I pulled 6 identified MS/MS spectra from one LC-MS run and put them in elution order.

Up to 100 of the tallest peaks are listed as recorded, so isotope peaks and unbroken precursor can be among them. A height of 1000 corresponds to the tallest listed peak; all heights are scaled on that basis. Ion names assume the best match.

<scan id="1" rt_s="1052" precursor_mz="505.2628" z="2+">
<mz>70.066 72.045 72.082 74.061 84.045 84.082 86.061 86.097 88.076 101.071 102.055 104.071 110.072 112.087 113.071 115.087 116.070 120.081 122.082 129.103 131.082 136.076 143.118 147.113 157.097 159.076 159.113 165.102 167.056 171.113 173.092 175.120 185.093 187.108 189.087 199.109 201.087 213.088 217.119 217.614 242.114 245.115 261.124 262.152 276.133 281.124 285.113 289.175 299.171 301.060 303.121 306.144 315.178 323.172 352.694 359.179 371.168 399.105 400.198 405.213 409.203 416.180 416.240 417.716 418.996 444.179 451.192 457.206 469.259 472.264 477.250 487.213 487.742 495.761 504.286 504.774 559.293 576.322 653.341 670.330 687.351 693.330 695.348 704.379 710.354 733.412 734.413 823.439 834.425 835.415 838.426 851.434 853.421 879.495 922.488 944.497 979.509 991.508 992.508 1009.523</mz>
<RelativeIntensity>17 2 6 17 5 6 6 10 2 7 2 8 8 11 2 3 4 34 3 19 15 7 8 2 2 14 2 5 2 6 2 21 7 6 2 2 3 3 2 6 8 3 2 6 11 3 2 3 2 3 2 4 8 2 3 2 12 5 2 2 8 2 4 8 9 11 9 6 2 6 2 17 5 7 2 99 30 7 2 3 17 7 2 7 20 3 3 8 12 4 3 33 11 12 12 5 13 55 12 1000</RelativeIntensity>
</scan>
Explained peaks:
| m/z | ion |
|---|---|
| 175.120 | y1 +R |
| 262.152 | y2 +S |
| 576.322 | y5 +SAR |
| 704.379 | y6 +Q |
| 352.694 | y6^2+ |
| 851.434 | y7 +F |
| 922.488 | y8 +A |
| 159.076 | b2 +SA |
| 306.144 | b3 +F |
| 835.415 | b8 |
| 472.264 | y4-17 |
| 559.293 | y5-17 |
| 687.351 | y6-17 |
| 834.425 | y7-17 |
| 417.716 | y7-17^2+ |
| 409.203 | b8-18^2+ |
| 131.082 | a2 |
| 1009.523 | precursor |
| 84.045 | immonium Q-17 |
| 101.071 | immonium Q |
| 112.087 | immonium R-17 |
| 120.081 | immonium F |
Candidate: SAFQSARSR
Probability correct: 90%
Mods: none
Molecular formula: C41H68N16O14
Error: +0.9 ppm
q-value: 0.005

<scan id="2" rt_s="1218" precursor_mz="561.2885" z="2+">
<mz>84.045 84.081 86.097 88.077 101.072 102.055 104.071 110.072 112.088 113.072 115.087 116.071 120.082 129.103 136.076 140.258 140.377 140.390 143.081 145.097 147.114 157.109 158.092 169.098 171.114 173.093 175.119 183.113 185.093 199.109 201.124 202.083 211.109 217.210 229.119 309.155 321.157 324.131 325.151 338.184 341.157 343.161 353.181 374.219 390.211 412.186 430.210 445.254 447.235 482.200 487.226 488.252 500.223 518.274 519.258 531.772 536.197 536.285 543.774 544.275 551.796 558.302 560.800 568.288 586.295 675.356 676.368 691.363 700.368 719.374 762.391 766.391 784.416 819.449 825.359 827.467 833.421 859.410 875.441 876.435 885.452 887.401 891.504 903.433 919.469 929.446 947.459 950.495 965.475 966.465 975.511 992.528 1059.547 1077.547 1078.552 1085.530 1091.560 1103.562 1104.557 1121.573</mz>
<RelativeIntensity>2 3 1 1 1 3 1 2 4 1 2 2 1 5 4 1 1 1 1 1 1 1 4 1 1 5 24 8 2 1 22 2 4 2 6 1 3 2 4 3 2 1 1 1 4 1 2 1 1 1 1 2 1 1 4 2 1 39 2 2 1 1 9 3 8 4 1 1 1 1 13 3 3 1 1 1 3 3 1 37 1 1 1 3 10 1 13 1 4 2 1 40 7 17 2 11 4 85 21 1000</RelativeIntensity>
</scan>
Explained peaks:
| m/z | ion |
|---|---|
| 175.119 | y1 +R |
| 338.184 | y2 +Y |
| 536.285 | y4 +PT |
| 390.211 | y6^2+ +SR |
| 447.235 | y7^2+ +N |
| 992.528 | y8 +V |
| 229.119 | b2 +EV |
| 343.161 | b3 +N |
| 586.295 | b5 +SR |
| 947.459 | b8 +PTY |
| 157.109 | y1-18 |
| 158.092 | y1-17 |
| 321.157 | y2-17 |
| 518.274 | y4-18 |
| 519.258 | y4-17 |
| 675.356 | y5-17 |
| 762.391 | y6-17 |
| 875.441 | y7-18 |
| 876.435 | y7-17 |
| 975.511 | y8-17 |
| 488.252 | y8-17^2+ |
| 211.109 | b2-18 |
| 325.151 | b3-18 |
| 412.186 | b4-18 |
| 568.288 | b5-18 |
| 766.391 | b7-18 |
| 929.446 | b8-18 |
| 102.055 | a1 |
| 201.124 | a2 |
| 558.302 | a5 |
| 919.469 | a8 |
| 1121.573 | precursor |
| 84.045 | immonium E-18 |
| 112.088 | immonium R-17 |
| 136.076 | immonium Y |
Candidate: EVNSRPTYR
Probability correct: 90%
Mods: none
Molecular formula: C47H76N16O16
Error: -0.1 ppm
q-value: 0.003

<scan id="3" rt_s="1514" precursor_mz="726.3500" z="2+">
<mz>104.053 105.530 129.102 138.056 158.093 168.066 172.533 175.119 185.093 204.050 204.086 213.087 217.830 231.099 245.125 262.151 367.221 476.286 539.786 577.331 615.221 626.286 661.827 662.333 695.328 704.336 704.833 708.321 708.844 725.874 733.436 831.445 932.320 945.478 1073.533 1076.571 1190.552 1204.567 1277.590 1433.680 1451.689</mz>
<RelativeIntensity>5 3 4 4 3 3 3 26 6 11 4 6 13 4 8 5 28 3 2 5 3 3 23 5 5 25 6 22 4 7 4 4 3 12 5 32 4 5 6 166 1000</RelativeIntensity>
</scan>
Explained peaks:
| m/z | ion |
|---|---|
| 175.119 | y1 +R |
| 262.151 | y2 +S |
| 476.286 | y4 +TI |
| 577.331 | y5 +T |
| 733.436 | y6 +R |
| 367.221 | y6^2+ |
| 661.827 | y11^2+ |
| 231.099 | b2 +ET |
| 1190.552 | b10 |
| 1277.590 | b11 +S |
| 158.093 | y1-17 |
| 245.125 | y2-17 |
| 831.445 | y7-17 |
| 945.478 | y8-17 |
| 1073.533 | y9-17 |
| 1204.567 | y10-17 |
| 213.087 | b2-18 |
| 1451.689 | precursor |
| 104.053 | immonium M |
| 662.333 | y11^2+ 13C |
Candidate: ETMQNDRTTISR
Probability correct: 90%
Mods: none
Molecular formula: C56H98N20O23S
Error: +1.4 ppm
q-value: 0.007

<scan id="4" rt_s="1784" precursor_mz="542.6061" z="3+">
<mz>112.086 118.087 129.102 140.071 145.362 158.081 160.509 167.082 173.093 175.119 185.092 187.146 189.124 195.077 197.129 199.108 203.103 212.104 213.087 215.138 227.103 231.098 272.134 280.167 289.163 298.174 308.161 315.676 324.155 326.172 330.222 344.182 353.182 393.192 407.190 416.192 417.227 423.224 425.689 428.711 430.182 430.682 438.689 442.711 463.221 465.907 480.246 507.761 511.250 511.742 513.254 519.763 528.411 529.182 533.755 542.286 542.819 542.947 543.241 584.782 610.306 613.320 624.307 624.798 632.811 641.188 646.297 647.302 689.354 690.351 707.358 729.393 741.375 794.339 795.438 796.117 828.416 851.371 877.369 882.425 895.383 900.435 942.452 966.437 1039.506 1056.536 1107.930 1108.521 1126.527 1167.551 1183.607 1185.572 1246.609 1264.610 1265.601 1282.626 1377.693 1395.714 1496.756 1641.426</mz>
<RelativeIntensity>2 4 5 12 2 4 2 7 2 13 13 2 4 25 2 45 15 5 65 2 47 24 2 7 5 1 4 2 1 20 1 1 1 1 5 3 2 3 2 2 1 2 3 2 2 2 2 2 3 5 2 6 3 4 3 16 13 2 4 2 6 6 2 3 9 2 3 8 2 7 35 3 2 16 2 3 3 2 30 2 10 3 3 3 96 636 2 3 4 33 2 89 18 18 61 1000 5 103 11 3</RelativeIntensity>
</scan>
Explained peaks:
| m/z | ion |
|---|---|
| 175.119 | y1 +R |
| 289.163 | y2 +N |
| 315.676 | y5^2+ +GQR |
| 423.224 | y7^2+ +SQ |
| 480.246 | y8^2+ +N |
| 1056.536 | y9 +P |
| 1185.572 | y10 +E |
| 1282.626 | y11 +P |
| 1395.714 | y12 +L |
| 465.907 | y12^3+ |
| 1496.756 | y13 +T |
| 231.098 | b2 +ET |
| 344.182 | b3 +L |
| 272.134 | y2-17 |
| 613.320 | y5-17 |
| 741.375 | y6-17 |
| 828.416 | y7-17 |
| 942.452 | y8-17 |
| 1039.506 | y9-17 |
| 519.763 | y9-18^2+ |
| 584.782 | y10-17^2+ |
| 1264.610 | y11-18 |
| 1265.601 | y11-17 |
| 632.811 | y11-18^2+ |
| 1377.693 | y12-18 |
| 689.354 | y12-18^2+ |
| 213.087 | b2-18 |
| 326.172 | b3-18 |
| 851.371 | b8-17 |
| 203.103 | a2 |
| 187.146 | int TL-28 |
| 197.129 | int TL-18 |
| 199.108 | int PE-28 |
| 212.104 | int PN |
| 215.138 | int TL |
| 227.103 | int PE |
| 324.155 | int PEP |
| 112.086 | immonium R-17 |
Candidate: ETLPEPNSQGQRNR
Probability correct: 90%
Mods: none
Molecular formula: C65H108N24O25
Error: +2.9 ppm
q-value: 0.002

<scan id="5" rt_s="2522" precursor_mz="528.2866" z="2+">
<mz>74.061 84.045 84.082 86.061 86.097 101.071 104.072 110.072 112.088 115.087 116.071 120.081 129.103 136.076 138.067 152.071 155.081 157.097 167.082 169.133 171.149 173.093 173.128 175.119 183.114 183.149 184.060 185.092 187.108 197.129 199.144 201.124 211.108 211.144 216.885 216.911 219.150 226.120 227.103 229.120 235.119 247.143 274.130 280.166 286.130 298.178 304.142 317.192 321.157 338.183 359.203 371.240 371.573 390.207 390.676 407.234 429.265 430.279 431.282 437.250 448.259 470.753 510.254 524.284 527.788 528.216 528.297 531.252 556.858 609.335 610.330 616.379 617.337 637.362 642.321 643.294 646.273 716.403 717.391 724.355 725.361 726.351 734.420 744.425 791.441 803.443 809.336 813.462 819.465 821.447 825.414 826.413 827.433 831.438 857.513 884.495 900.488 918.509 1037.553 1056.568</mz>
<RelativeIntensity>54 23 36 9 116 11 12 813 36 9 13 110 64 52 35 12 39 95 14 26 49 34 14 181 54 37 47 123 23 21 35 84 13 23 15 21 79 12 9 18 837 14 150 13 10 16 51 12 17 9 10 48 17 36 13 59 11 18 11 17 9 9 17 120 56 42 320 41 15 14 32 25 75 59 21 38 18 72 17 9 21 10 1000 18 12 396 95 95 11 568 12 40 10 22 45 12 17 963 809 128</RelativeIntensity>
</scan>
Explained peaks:
| m/z | ion |
|---|---|
| 175.119 | y1 +R |
| 338.183 | y2 +Y |
| 437.250 | y3 +V |
| 524.284 | y4 +S |
| 637.362 | y5 +L |
| 734.420 | y6 +P |
| 821.447 | y7 +S |
| 918.509 | y8 +P |
| 235.119 | b2 +HP |
| 321.157 | y2-17 |
| 716.403 | y6-18 |
| 717.391 | y6-17 |
| 359.203 | y6-17^2+ |
| 803.443 | y7-18 |
| 900.488 | y8-18 |
| 304.142 | b3-18 |
| 157.097 | int PS-28 |
| 167.082 | int PS-18 |
| 173.128 | int LS-28 |
| 183.114 | int LS-18 |
| 183.149 | int PL-28 |
| 185.092 | int PS |
| 187.108 | int SV |
| 201.124 | int LS |
| 211.144 | int PL |
| 280.166 | int SPL-18 |
| 298.178 | int SPL |
| 86.097 | immonium L/I |
| 110.072 | immonium H |
| 112.088 | immonium R-17 |
| 136.076 | immonium Y |
Candidate: HPSPLSVYR
Probability correct: 99%
Mods: none
Molecular formula: C48H74N14O13
Error: +2.5 ppm
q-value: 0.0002

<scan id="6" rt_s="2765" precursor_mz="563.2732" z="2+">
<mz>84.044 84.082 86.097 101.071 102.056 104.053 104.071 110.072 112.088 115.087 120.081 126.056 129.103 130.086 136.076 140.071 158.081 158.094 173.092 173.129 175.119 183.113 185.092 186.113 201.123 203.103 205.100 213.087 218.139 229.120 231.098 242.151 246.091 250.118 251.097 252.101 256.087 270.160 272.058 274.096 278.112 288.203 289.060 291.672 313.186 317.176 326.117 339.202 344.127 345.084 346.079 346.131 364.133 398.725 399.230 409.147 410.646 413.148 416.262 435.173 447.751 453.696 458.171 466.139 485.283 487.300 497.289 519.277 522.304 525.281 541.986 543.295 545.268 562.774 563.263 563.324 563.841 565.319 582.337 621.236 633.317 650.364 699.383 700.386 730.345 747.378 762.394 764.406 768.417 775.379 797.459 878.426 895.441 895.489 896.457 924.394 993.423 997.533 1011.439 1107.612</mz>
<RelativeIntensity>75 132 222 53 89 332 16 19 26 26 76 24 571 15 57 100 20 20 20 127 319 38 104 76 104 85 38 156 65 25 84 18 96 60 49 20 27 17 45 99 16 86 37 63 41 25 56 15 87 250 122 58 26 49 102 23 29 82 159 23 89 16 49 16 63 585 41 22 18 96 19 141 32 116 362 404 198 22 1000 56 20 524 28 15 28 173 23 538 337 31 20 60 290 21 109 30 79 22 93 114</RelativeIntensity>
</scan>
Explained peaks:
| m/z | ion |
|---|---|
| 175.119 | y1 +R |
| 288.203 | y2 +I |
| 416.262 | y3 +Q |
| 487.300 | y4 +A |
| 650.364 | y5 +Y |
| 764.406 | y6 +N |
| 895.441 | y7 +M |
| 231.098 | b2 +ET |
| 158.094 | y1-17 |
| 747.378 | y6-17 |
| 878.426 | y7-17 |
| 213.087 | b2-18 |
| 344.127 | b3-18 |
| 458.171 | b4-18 |
| 621.236 | b5-18 |
| 102.056 | a1 |
| 203.103 | a2 |
| 242.151 | int QI |
| 246.091 | int MN |
| 250.118 | int NY-28 |
| 278.112 | int NY |
| 313.186 | int AQI |
| 84.044 | immonium E-18 |
| 86.097 | immonium L/I |
| 101.071 | immonium Q |
| 104.053 | immonium M |
| 112.088 | immonium R-17 |
| 136.076 | immonium Y |
Candidate: ETMNYAQIR
Probability correct: 99%
Mods: none
Molecular formula: C47H76N14O16S
Error: +3.0 ppm
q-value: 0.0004

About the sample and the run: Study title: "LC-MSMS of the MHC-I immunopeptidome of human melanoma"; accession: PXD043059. The sample was taken from Homo sapiens. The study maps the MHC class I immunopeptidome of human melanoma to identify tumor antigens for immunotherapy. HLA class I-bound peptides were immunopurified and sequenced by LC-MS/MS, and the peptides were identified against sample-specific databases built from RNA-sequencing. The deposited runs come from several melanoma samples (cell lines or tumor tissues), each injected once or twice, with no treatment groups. Conditions of this sample: extract: MHC class I immunoprecipitated peptides. The peptides were analyzed without enzymatic digestion. Spectra from orbitrap.